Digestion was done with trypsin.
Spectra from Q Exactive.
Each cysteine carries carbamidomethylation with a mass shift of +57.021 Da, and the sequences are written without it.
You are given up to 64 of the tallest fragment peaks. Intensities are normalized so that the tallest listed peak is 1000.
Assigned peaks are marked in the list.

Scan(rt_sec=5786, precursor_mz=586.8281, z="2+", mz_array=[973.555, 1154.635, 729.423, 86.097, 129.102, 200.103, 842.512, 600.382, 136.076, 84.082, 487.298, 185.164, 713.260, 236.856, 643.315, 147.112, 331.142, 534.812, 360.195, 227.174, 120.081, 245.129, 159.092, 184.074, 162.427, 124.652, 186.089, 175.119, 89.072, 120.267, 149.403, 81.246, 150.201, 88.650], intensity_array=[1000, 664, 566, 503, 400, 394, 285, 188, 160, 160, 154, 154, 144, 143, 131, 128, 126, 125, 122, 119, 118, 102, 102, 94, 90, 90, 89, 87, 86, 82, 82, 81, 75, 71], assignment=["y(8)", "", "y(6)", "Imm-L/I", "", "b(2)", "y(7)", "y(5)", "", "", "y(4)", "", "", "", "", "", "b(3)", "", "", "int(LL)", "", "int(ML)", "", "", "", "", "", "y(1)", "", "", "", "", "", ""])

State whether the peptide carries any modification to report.
None to report.

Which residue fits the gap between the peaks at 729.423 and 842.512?
The distance between the peaks is 113.089, which fits the residue mass of leucine or isoleucine (L/I), 113.084.

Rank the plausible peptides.
AQMLELLQAR (prob. 0.99)